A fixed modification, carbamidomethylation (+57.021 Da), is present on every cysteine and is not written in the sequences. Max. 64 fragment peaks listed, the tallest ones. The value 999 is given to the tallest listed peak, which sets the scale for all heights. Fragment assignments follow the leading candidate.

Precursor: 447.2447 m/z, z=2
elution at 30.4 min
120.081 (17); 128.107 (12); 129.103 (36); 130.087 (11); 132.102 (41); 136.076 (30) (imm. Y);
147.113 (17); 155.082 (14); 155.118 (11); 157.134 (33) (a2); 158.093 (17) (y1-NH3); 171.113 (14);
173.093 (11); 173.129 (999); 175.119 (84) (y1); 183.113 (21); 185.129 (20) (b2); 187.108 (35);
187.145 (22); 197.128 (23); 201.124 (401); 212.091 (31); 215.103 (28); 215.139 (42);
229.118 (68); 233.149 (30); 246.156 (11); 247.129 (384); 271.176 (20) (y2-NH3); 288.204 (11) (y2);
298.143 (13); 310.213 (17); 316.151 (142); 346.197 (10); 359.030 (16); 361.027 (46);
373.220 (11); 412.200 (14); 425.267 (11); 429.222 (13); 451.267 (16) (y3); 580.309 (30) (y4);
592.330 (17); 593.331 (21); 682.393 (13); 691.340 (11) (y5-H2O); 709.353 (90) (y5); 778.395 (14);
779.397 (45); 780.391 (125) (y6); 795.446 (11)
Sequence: IAEEYIR, 90%
Mods: none; Mass error: +10.5 ppm; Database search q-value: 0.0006; Residues whose order the peaks leave open: none

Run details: The sample material stems from Moorella thermoacetica ATCC 39073. Sample details: strain: ATCC 39073. Protease for the digest: trypsin. These are HCD spectra acquired on Orbitrap Fusion Lumos.